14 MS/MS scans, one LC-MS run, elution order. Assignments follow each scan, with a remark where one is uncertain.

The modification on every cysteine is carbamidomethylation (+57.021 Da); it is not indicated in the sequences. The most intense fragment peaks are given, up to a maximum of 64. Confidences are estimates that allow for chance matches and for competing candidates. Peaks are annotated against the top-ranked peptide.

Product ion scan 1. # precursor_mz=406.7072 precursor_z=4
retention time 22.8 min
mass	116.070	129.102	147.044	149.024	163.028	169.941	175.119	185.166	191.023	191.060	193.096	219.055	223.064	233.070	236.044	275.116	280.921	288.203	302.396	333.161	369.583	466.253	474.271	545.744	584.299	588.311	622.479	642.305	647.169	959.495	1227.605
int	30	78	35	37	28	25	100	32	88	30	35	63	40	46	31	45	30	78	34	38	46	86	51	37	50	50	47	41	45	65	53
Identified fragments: 175.119 y1 +R, 288.203 y2 +L, 474.271 y4 +GE, 588.311 y5 +N, 959.495 y8 +NKE, 584.299 y10^2 +AH, 333.161 b6^2, 185.166 a2
Interpretation: VLEDAHNKENGELR
Confidence: probable, 90%
Modified residues: none; Precursor error: -1.0 ppm; Share of listed intensity explained: 31%; Order not shown by the fragments: V1-D4, A5-H6, N7-E9, G11-E12

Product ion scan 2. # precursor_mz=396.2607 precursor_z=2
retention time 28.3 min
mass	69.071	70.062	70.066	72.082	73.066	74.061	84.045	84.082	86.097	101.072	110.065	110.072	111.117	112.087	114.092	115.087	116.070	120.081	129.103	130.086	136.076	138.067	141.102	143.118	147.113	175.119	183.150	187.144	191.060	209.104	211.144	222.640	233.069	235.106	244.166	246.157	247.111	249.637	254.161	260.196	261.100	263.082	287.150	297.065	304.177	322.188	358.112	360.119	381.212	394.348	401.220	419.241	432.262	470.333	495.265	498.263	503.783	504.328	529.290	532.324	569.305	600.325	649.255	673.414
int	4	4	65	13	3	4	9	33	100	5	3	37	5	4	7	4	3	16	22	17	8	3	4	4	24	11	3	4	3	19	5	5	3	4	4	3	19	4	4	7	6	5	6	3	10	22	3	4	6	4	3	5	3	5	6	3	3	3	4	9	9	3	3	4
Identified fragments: 147.113 y1 +K, 260.196 y2 +I, 470.333 y4 +PI, 209.104 b2 +HA, 322.188 b3 +I, 419.241 b4 +P, 532.324 b5 +I, 129.103 y1-H2O, 130.086 y1-NH3, 304.177 b3-H2O, 504.328 a5, 183.150 int. IP-CO, 211.144 int. IP, 70.066 Imm-P, 84.082 Imm-K-NH3, 86.097 Imm-L/I, 110.072 Imm-H
Interpretation: HAIPIIK
Confidence: possible, 60%

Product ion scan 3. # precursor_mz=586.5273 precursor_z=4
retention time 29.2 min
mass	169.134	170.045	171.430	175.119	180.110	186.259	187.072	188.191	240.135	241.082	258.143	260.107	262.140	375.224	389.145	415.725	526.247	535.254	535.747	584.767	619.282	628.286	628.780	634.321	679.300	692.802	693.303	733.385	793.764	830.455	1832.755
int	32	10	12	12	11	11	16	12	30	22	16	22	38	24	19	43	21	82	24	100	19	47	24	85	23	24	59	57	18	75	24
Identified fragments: 262.140 y2 +DK, 375.224 y3 +L, 535.254 y4 +C, 634.321 y5 +V, 733.385 y6 +V, 830.455 y7 +P, 415.725 y7^2, 258.143 b2 +KE, 628.286 b12^2, 692.802 b13^2 +E, 240.135 b2-H2O, 526.247 b10-H2O^2, 619.282 b12-H2O^2, 187.072 int. EG, 260.107 int. VC
Interpretation: KETASQHEGTEGEEPVVCLDK
Confidence: probable, 90%
Modified residues: only the fixed ones; Precursor error: +4.5 ppm; Share of listed intensity explained: 59%; Order not shown by the fragments: K1-E2, T3-G12, D20-K21

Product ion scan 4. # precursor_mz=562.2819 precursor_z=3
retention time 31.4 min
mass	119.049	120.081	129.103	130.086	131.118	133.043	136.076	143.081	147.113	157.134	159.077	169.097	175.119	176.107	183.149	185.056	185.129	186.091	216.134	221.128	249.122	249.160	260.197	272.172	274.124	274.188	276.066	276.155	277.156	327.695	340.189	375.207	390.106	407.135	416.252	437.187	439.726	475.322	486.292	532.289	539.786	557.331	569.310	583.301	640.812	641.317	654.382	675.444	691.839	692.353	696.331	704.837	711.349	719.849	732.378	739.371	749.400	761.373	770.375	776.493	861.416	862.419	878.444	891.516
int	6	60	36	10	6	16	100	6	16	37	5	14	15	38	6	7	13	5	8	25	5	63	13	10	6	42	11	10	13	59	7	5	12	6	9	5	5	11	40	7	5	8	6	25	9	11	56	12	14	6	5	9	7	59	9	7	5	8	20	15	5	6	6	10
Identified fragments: 147.113 y1 +K, 260.197 y2 +L, 475.322 y4 +SK, 675.444 y6 +IS, 776.493 y7 +T, 891.516 y8 +D, 704.837 y12^2, 761.373 y13^2 +I, 277.156 b2 +YI, 437.187 b3 +C, 129.103 y1-H2O, 130.086 y1-NH3, 696.331 y12-NH3^2, 249.160 a2, 390.106 int. CDN, 416.252 int. ISSK, 133.043 Imm-C(cam), 136.076 Imm-Y
Interpretation: YICDNQDTISSKLK
Confidence: probable, 95%
Modified residues: only the fixed ones; Precursor error: +6.0 ppm; Share of listed intensity explained: 33%; Order not shown by the fragments: D4-Q6, I9-S10, S11-K12

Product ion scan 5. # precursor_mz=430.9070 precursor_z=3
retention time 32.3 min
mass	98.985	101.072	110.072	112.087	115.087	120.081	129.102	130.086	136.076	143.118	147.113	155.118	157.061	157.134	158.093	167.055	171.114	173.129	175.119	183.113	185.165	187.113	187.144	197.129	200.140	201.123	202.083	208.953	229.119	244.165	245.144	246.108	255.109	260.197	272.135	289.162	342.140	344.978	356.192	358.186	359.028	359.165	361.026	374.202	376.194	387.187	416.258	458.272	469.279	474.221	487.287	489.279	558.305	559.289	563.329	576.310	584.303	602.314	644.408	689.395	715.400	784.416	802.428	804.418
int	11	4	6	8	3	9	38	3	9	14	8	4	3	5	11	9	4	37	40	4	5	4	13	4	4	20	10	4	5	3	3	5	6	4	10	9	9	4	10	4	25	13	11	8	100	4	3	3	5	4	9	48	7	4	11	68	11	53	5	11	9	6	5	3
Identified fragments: 175.119 y1 +R, 289.162 y2 +N, 376.194 y3 +S, 489.279 y4 +I, 245.144 y4^2, 576.310 y5 +S, 689.395 y6 +L, 804.418 y7 +D, 374.202 b4, 487.287 b5 +I, 602.314 b6 +D, 715.400 b7 +L, 802.428 b8 +S, 158.093 y1-NH3, 272.135 y2-NH3, 358.186 y3-H2O, 359.165 y3-NH3, 558.305 y5-H2O, 559.289 y5-NH3, 356.192 b4-H2O, 469.279 b5-H2O, 584.303 b6-H2O, 784.416 b8-H2O, 173.129 int. LS-CO, 183.113 int. LS-H2O, 201.123 int. LS, 202.083 int. SN, 229.119 int. ID, 246.108 int. SGT, 387.187 int. GTID, 112.087 Imm-R-NH3
Interpretation: KSGTIDLSISNR
Confidence: confident, 99%
Modified residues: none; Precursor error: +4.1 ppm; Share of listed intensity explained: 68%; Order not shown by the fragments: K1-T4

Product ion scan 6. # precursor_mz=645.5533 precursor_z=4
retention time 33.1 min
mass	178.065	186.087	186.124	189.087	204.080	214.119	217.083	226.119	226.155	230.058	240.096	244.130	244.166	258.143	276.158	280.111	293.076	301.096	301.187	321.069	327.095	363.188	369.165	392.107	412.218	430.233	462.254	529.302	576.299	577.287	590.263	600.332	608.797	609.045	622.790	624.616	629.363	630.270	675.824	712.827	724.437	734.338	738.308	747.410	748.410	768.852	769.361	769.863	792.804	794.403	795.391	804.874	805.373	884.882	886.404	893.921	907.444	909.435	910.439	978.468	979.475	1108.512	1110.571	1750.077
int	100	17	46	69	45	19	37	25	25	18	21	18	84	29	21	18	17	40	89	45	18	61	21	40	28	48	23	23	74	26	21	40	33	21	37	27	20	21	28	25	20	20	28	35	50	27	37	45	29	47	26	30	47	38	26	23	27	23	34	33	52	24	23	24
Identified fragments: 276.158 y2 +EK, 363.188 y3 +S, 462.254 y4 +V, 576.299 y5 +N, 794.403 y7 +FA, 909.435 y8 +D, 217.083 b2 +SE, 622.790 b11^2, 258.143 y2-H2O, 712.827 b13-H2O^2, 769.863 b14-H2O^2, 884.882 b16-NH3^2, 189.087 a2
Interpretation: SEYGLKPHTACPTNNDFANVSEK
Confidence: probable, 90%
Modified residues: only the fixed ones; Precursor error: +3.2 ppm; Share of listed intensity explained: 24%; Order not shown by the fragments: S1-E2, Y3-C11, P12-N15, F17-A18, E22-K23

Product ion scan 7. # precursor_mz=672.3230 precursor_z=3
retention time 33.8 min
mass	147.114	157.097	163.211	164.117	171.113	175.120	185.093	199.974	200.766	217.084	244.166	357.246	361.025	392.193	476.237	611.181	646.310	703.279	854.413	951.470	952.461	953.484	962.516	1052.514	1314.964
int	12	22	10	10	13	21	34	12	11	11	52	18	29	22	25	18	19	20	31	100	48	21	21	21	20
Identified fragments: 175.120 y1 +R, 646.310 y5, 392.193 y6^2 +H, 854.413 y7 +A, 951.470 y8 +P, 476.237 y8^2, 1052.514 y9 +T, 185.093 b2 +SP, 157.097 a2, 217.084 int. SE
Interpretation: SPTNSSEIFTPAHEENVR
Confidence: probable, 90%
Modified residues: none; Precursor error: +4.0 ppm; Share of listed intensity explained: 49%; Order not shown by the fragments: S1-P2, T3-F9, E14-V17

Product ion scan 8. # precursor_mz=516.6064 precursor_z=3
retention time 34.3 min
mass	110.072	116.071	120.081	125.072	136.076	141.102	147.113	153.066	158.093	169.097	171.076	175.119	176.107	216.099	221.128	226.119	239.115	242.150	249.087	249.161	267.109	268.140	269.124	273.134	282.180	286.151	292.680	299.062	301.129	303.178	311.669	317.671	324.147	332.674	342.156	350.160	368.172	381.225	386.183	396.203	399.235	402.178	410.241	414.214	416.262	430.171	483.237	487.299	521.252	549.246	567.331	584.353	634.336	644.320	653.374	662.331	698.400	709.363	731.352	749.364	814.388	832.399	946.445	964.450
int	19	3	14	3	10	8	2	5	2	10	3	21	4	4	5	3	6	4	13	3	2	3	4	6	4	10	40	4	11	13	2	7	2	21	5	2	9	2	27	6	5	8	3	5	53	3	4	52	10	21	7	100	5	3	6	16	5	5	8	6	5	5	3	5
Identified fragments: 175.119 y1 +R, 303.178 y2 +Q, 416.262 y3 +L, 487.299 y4 +A, 584.353 y5 +P, 292.680 y5^2, 698.400 y6 +N, 386.183 b3 +FTH, 549.246 b4 +Y, 662.331 b5 +L, 749.364 b6 +S, 964.450 b8 +TN, 158.093 y1-NH3, 286.151 y2-NH3, 399.235 y3-NH3, 567.331 y5-NH3, 368.172 b3-H2O, 644.320 b5-H2O, 731.352 b6-H2O, 832.399 b7-H2O, 946.445 b8-H2O, 221.128 a2, 521.252 a4, 634.336 a5, 141.102 int. PA-CO, 169.097 int. PA, 216.099 int. TN, 239.115 int. TH, 242.150 int. LQ, 273.134 int. HY-CO, 282.180 int. PAL, 301.129 int. HY, 402.178 int. THY, 410.241 int. PALQ, 414.214 int. HYL, 110.072 Imm-H, 120.081 Imm-F, 136.076 Imm-Y
Interpretation: FTHYLSTNPALQR
Confidence: confident, 99%
Modified residues: none; Precursor error: +5.3 ppm; Share of listed intensity explained: 82%; Order not shown by the fragments: F1-H3

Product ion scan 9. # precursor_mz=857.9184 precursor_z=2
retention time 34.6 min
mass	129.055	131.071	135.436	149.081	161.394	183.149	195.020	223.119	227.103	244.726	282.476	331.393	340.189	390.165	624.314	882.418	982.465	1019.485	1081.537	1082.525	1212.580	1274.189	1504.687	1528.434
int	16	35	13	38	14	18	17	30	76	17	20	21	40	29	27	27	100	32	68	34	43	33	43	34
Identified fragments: 624.314 y6, 982.465 y9 +TQE, 1081.537 y10 +V, 1212.580 y11 +M, 1504.687 y13 +EY, 340.189 b3 +LPE, 183.149 a2, 227.103 int. PE, 390.165 int. PEY
Interpretation: LPEYMVTQESGPAHR
Confidence: probable, 90%
Modified residues: none; Precursor error: +4.5 ppm; Share of listed intensity explained: 54%; Order not shown by the fragments: L1-P2, T7-E9, S10-R15

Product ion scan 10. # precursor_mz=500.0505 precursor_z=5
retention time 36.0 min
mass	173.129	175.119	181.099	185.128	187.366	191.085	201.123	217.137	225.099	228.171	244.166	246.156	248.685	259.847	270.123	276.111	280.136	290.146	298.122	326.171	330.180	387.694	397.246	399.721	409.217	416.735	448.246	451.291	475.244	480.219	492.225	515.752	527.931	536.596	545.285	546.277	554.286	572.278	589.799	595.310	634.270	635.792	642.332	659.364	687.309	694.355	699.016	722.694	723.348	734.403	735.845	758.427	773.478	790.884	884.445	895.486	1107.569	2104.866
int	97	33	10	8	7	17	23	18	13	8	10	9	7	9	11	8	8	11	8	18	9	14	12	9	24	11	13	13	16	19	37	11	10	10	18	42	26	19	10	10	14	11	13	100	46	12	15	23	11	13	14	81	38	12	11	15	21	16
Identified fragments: 175.119 y1 +R, 475.244 y3 +YH, 546.277 y4 +A, 659.364 y5 +I, 330.180 y5^2, 758.427 y6 +V, 895.486 y7 +H, 448.246 y7^2, 1107.569 y9 +PD, 554.286 y9^2, 642.332 y5-NH3, 545.285 y9-H2O^2, 595.310 y10-NH3^2, 191.085 a2, 326.171 int. PLD
Interpretation: MSIASSHGGHPLDVPDHVIAYHR
Confidence: probable, 90%
Modified residues: none; Precursor error: +1.3 ppm; Share of listed intensity explained: 38%; Order not shown by the fragments: M1-V14, P15-D16, Y21-H22

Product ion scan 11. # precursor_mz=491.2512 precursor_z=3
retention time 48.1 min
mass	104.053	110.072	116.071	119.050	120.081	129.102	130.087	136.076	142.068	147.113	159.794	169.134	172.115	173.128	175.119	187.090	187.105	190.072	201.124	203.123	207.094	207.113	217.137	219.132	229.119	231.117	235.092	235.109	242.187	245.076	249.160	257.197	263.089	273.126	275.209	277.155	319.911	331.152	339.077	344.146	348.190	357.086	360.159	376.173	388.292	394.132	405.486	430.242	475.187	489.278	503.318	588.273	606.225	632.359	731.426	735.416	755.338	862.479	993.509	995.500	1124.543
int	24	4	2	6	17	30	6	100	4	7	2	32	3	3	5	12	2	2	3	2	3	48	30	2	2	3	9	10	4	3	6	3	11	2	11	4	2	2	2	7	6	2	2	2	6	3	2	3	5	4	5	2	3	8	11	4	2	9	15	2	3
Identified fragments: 147.113 y1 +K, 275.209 y2 +K, 388.292 y3 +I, 503.318 y4 +D, 632.359 y5 +E, 731.426 y6 +V, 862.479 y7 +M, 993.509 y8 +M, 1124.543 y9 +M, 235.109 b2 +AY, 348.190 b3 +L, 129.102 y1-H2O, 130.087 y1-NH3, 257.197 y2-H2O, 207.113 a2, 201.124 int. VE-CO, 203.123 int. MV-CO, 229.119 int. VE, 231.117 int. MV, 235.092 int. MM-CO, 242.187 int. IK, 245.076 int. ED, 249.160 int. YL-CO, 263.089 int. MM, 277.155 int. YL, 344.146 int. VED, 360.159 int. MVE, 376.173 int. LMM, 475.187 int. MVED, 104.053 Imm-M, 136.076 Imm-Y
Interpretation: AYLMMMVEDIKK
Confidence: confident, 99%
Modified residues: none; Precursor error: +2.2 ppm; Share of listed intensity explained: 69%; Order not shown by the fragments: A1-Y2

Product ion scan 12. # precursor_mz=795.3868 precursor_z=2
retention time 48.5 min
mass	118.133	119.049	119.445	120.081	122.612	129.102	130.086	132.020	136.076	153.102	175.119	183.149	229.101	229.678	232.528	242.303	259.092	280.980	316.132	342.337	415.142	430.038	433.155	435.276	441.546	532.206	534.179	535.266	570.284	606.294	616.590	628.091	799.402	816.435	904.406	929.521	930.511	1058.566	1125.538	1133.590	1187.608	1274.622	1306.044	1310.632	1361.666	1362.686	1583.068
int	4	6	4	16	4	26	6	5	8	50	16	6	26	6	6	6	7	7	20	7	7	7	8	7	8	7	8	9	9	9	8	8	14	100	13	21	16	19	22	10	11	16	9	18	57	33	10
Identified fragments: -
Interpretation: no confident match

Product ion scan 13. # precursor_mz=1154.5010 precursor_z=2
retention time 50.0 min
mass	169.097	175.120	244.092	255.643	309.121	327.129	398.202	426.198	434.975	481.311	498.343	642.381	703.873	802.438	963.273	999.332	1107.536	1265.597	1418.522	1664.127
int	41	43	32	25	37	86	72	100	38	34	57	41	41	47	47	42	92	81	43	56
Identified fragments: 175.120 y1 +R, 498.343 y4 +PLI, 642.381 y6 +GS, 802.438 y7 +C, 1107.536 y10 +SSM, 1265.597 y12 +SA, 327.129 b3 +(-17.03)-QTN, 426.198 b4 +V, 481.311 y4-NH3, 309.121 b3-H2O, 398.202 a4, 244.092 int. QD
Interpretation: (-17.03)-QTNVQDQMDSASSMCGSPLIR
Confidence: probable, 90%
Modified residues: cyclisation to pyroglutamate on the N-terminus; Precursor error: -2.4 ppm; Share of listed intensity explained: 68%; Order not shown by the fragments: Q1-N3, Q5-D9, S10-A11, S12-M14, G16-S17, P18-I20

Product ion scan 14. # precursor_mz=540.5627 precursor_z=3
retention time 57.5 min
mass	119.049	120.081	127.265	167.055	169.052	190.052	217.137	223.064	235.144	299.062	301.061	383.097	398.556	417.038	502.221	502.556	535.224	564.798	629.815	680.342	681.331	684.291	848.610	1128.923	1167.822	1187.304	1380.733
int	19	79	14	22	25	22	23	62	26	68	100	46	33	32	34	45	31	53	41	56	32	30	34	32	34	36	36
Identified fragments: -
Interpretation: not identified

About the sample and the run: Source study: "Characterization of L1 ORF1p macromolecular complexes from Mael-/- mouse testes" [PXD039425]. This one is from Mus musculus. Anti-ORF1p antibody on Dynabeads M-270 Epoxy, testis extracts; beads dissolved in SDS/DTT, in-solution trypsin digestion, desalting; nanoLC (UltiMate 3000, PicoFrit C18, 3-36% acetonitrile) on Q Exactive; Proteome Discoverer SEQUEST, PSM counts. Experimental condition: strain: C57BL/6; material: testis extract; genotype: Mael knockout; time: 3 months of age; treatment: anti-ORF1p immunoprecipitation; rnase treatment: none. Digestion enzyme: trypsin. Note that the data were acquired on Q Exactive with HCD fragmentation.